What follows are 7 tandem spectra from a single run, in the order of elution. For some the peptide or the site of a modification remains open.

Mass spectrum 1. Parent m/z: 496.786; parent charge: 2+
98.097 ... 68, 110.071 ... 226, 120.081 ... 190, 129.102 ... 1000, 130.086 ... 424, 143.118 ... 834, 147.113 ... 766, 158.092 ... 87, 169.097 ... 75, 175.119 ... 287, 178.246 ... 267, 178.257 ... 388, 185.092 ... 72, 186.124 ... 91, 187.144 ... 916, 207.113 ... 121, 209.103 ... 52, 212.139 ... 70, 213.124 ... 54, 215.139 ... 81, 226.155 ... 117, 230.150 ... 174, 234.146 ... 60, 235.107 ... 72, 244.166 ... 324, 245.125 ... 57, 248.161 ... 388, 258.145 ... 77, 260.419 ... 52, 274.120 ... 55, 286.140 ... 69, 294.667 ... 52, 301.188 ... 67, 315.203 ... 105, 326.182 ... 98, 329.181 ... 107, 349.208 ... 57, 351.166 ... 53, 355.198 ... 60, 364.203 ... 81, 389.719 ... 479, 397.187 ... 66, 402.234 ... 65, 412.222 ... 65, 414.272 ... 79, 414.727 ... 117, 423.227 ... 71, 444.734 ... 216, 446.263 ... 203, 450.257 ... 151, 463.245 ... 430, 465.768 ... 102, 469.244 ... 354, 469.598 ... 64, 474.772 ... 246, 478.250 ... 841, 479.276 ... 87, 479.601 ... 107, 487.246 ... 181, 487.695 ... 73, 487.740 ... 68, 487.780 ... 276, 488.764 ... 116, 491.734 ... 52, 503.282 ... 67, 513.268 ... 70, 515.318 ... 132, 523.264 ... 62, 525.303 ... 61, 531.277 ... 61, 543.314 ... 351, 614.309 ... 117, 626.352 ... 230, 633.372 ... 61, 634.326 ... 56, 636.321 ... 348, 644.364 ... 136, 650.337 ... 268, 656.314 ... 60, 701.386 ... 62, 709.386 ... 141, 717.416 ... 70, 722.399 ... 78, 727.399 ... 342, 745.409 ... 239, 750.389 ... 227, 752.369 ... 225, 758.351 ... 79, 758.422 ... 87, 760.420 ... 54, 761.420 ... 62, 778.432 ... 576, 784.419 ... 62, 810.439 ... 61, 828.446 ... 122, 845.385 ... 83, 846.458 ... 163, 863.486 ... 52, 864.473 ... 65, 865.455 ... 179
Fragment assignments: 147.11 y1 +K | 248.16 y2 +T | 349.21 y3 +T | 450.26 y4 +T | 636.32 y6 +GE | 778.43 y7 +K[+14.0157] | 389.72 y7 2+ | 446.26 y8 2+ +L | 215.14 b2 +TL | 414.27 b4 +K[+14.0157]G | 543.31 b5 +E | 644.36 b6 +T | 745.41 b7 +T | 846.46 b8 +T | 129.10 y1-H2O | 130.09 y1-NH3 | 230.15 y2-H2O | 760.42 y7-H2O | 525.30 b5-H2O | 626.35 b6-H2O | 727.40 b7-H2O | 364.20 b7-H2O 2+ | 828.45 b8-H2O | 414.73 b8-H2O 2+ | 187.14 a2 | 515.32 a5 | 717.42 a7 | 487.78 prec-H2O 2+ | 329.18 internal K[+14.0157]GE
Peptide candidates:
* TLK[+14.0157]GETTTK 60%
* TLKGE[+14.0157]TTTK 30%
Protein: Immunoglobulin G-binding protein G (spg, P06654); Residues: 307-315; Organism: Streptococcus sp.

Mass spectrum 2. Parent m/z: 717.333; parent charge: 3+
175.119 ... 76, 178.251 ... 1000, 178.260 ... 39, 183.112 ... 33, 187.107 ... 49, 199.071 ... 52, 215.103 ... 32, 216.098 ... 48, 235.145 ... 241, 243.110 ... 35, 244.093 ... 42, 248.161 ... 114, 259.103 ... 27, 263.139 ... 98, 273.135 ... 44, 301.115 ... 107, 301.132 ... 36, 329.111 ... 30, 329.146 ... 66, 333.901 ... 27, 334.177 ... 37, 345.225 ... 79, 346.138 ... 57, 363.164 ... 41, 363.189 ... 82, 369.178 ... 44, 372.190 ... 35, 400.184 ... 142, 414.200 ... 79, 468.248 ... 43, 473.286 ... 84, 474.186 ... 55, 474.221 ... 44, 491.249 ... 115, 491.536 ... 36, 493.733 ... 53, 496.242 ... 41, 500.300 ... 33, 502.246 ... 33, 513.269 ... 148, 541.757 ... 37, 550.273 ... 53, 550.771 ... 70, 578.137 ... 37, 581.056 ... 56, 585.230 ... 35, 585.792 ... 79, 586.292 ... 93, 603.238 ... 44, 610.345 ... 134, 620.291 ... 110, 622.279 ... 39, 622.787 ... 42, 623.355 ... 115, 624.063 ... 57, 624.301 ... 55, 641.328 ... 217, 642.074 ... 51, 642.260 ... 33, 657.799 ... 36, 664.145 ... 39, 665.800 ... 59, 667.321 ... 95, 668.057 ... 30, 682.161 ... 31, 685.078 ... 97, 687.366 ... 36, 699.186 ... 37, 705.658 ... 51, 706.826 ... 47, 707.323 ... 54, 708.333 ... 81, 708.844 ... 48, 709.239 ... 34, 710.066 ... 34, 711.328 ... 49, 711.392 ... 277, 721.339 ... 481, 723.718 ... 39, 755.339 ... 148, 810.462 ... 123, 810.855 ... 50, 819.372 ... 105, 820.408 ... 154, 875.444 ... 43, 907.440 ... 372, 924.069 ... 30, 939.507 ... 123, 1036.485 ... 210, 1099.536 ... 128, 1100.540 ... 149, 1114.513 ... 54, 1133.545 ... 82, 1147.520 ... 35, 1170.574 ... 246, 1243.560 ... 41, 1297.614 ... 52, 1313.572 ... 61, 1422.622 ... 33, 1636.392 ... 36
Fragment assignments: -
Peptide candidates: not identified

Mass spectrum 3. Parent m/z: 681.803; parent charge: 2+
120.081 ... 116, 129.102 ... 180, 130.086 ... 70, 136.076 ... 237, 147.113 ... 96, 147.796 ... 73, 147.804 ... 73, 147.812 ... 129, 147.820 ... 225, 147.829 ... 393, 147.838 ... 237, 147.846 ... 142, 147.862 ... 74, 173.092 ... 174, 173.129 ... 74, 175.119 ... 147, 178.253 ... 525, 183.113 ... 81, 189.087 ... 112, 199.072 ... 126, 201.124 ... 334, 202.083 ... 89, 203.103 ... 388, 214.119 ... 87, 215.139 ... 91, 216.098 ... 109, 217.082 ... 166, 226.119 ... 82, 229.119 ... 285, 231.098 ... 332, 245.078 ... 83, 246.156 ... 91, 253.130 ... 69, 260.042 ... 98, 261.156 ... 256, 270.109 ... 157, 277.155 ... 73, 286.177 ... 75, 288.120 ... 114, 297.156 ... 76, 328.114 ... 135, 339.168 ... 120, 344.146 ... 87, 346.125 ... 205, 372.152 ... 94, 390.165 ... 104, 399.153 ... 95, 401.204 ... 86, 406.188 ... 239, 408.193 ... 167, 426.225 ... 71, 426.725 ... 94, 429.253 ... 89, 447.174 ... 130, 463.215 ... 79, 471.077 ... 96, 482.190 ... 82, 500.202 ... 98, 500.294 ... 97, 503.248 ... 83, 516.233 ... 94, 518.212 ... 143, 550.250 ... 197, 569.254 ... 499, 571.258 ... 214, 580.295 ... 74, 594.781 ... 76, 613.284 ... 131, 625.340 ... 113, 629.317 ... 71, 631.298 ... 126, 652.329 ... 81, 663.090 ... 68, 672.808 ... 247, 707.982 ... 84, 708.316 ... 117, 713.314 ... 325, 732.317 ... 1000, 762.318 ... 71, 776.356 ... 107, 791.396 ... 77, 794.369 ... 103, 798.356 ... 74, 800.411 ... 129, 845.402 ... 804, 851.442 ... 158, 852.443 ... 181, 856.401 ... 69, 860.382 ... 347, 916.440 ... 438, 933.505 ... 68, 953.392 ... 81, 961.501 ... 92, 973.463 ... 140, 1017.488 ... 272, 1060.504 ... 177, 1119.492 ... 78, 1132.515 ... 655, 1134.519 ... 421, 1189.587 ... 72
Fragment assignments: 175.12 y1 +R | 246.16 y2 +A | 406.19 y3 +C[+57.0215] | 569.25 y4 +Y | 732.32 y5 +Y | 845.40 y6 +L | 916.44 y7 +A | 1017.49 y8 +T | 1132.52 y9 +D | 231.10 b2 +SE[+14.0157] | 346.13 b3 +D | 447.17 b4 +T | 518.21 b5 +A | 631.30 b6 +L | 328.11 b3-H2O | 500.20 b5-H2O | 613.28 b6-H2O | 776.36 b7-H2O | 203.10 a2 | 270.11 internal DTA-H2O | 286.18 internal TAL | 288.12 internal DTA | 401.20 internal DTAL | 136.08 imm(Y)
Peptide candidates:
* SE[+14.0157]DTALYYC[+57.0215]AR 85%
* something else 15%
Matched intensity: 39%

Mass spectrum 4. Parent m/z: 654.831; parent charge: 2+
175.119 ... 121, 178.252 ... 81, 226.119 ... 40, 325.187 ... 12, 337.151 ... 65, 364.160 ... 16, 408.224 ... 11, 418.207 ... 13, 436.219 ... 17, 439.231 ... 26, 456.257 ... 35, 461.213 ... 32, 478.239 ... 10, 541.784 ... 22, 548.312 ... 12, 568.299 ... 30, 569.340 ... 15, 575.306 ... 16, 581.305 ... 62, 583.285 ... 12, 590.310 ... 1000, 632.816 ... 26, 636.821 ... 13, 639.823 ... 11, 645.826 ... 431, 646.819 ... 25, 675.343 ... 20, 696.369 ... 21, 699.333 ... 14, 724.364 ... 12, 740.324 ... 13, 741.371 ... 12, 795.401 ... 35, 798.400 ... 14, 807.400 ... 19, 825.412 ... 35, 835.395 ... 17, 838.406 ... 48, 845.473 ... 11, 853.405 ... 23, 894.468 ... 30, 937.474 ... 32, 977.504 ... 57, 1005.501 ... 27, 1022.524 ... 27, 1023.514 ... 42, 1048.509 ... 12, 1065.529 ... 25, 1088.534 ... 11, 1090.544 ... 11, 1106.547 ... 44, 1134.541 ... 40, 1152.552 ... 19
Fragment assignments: -
Peptide candidates: no confident match

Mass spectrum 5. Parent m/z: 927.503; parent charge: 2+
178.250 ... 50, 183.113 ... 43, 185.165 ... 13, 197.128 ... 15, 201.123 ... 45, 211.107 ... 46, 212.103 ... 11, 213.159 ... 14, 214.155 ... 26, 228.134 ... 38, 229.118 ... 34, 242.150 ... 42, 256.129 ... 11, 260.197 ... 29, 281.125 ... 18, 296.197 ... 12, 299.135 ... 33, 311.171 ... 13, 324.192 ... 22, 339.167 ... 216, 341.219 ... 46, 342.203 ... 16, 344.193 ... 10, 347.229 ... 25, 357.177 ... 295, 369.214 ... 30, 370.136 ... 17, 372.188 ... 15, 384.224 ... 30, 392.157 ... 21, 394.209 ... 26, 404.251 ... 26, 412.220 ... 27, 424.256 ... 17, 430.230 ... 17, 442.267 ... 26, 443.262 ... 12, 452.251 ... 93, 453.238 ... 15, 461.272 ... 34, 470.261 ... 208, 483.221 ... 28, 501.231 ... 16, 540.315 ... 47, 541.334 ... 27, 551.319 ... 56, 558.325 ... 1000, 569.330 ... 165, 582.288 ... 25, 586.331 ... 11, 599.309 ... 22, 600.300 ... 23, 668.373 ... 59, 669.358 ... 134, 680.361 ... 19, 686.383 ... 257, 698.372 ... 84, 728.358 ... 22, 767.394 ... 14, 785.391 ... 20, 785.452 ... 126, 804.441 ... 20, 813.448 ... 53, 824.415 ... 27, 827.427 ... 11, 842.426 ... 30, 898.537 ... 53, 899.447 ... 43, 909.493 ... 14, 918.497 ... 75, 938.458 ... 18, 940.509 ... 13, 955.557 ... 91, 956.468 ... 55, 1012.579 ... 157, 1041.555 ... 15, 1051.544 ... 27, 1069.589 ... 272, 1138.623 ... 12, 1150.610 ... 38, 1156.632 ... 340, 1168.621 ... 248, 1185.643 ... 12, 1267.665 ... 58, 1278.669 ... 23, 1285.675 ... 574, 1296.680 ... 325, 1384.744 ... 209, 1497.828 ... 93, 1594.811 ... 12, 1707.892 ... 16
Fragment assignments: -
Peptide candidates: not identified

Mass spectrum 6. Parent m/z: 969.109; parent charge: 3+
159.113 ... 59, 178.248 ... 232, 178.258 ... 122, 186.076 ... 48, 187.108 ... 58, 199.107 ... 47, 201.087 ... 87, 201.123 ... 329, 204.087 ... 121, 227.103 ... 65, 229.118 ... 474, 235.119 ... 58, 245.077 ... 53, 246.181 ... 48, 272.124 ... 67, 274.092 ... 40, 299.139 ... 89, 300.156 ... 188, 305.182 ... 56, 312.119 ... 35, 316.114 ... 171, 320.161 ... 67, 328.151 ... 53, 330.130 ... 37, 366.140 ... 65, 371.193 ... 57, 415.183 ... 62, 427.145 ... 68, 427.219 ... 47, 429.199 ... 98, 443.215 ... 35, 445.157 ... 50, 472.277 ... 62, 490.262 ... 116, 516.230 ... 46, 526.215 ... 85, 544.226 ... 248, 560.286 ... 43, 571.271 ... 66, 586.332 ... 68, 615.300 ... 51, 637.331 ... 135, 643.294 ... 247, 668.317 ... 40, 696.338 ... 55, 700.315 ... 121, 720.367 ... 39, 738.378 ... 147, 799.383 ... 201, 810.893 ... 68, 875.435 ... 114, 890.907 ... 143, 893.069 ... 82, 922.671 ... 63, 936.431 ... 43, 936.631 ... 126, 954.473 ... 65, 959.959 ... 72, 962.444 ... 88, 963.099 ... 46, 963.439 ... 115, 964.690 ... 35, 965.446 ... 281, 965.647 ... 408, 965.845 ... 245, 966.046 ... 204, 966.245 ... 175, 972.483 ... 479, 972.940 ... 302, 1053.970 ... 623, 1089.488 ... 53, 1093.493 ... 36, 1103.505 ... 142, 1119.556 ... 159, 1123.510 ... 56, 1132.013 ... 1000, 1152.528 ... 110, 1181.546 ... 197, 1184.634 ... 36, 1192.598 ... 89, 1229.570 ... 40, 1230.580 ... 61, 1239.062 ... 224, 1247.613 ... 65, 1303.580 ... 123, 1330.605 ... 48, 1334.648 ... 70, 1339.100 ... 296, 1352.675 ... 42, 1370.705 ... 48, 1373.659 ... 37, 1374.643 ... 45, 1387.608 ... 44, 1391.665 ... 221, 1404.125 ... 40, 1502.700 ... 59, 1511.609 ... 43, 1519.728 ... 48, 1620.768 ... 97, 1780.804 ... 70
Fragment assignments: -
Peptide candidates: not identified

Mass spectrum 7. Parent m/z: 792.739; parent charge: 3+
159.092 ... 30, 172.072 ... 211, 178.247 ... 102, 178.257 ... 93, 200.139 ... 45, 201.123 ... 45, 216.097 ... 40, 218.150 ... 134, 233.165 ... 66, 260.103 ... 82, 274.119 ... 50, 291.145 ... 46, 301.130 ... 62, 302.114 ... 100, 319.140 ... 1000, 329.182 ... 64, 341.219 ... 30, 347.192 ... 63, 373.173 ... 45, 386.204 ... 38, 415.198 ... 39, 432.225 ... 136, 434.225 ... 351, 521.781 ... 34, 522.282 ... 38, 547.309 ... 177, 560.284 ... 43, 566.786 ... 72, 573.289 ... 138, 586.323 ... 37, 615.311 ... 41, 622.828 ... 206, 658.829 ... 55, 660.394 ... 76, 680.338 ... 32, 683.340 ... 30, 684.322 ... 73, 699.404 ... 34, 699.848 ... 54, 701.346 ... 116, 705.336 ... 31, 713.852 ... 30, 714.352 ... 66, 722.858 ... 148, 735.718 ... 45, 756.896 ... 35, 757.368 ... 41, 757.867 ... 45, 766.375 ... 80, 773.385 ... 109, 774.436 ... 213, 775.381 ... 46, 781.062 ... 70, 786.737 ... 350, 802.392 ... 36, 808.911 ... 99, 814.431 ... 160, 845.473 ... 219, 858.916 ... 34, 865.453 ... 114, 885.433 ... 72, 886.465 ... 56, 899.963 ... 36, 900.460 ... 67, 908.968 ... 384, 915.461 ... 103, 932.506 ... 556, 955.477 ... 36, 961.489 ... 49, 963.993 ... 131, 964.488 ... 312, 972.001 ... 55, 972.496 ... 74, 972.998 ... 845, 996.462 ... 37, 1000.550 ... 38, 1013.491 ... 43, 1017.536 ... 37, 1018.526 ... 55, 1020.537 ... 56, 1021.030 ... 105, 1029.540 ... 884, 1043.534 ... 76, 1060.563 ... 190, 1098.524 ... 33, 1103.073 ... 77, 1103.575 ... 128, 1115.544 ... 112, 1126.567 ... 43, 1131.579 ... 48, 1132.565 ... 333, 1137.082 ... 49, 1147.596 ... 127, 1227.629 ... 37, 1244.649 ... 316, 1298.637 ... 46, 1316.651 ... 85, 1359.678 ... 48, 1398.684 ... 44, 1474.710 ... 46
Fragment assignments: 218.15 y2 +AK | 845.47 y8 | 932.51 y9 +S | 1060.56 y10 +Q | 1147.60 y11 +S | 1244.65 y12 +P | 622.83 y12 2+ | 1359.68 y13 +D | 680.34 y13 2+ | 1474.71 y14 +D | 808.91 y15 2+ +K[+14.0157] | 865.45 y16 2+ +L | 908.97 y17 2+ +S | 973.00 y18 2+ +Q | 1029.54 y19 2+ +I | 1103.07 y20 2+ +F | 735.72 y20 3+ | 1131.58 y21 2+ +G | 172.07 b2 +NG | 319.14 b3 +F | 432.23 b4 +I | 560.28 b5 +Q | 1017.54 b9 | 1132.57 b10 +D | 566.79 b10 2+ | 615.31 b11 2+ +P | 1316.65 b12 +S | 658.83 b12 2+ | 722.86 b13 2+ +Q | 766.38 b14 2+ +S | 1115.54 b21 2+ | 200.14 y2-H2O | 201.12 y2-NH3 | 1043.53 y10-NH3 | 521.78 y10-H2O 2+ | 1227.63 y12-NH3 | 899.96 y17-H2O 2+ | 900.46 y17-NH3 2+ | 963.99 y18-H2O 2+ | 964.49 y18-NH3 2+ | 1020.54 y19-H2O 2+ | 1021.03 y19-NH3 2+ | 301.13 b3-H2O | 302.11 b3-NH3 | 415.20 b4-NH3 | 1298.64 b12-H2O | 713.85 b13-H2O 2+ | 757.37 b14-H2O 2+ | 757.87 b14-NH3 2+ | 291.15 a3 | 786.74 prec-H2O 3+ | 216.10 internal QS | 329.18 internal IQS | 373.17 internal K[+14.0157]DD | 522.28 y10-H2O 2+ 13C | 1103.58 y20 2+ 13C
Peptide candidates:
* NGFIQSLK[+14.0157]DDPSQSTNVLGE[+14.0157]AK 70%
* NGFIQSLKD[+14.0157]DPSQSTNVLGE[+14.0157]AK 20%
Protein: Immunoglobulin G-binding protein A (spa, P38507); Residues: 123-144; Organism: Staphylococcus aureus

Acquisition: In terms of species, the sample is from Homo sapiens. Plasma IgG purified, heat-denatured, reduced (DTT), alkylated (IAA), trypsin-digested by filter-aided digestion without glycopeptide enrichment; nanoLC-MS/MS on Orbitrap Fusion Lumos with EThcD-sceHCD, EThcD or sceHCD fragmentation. Conditions of this sample: material: blood plasma IgG; clinical group: healthy control. Protease: trypsin. MS/MS on Orbitrap Fusion Lumos, fragmentation by HCD.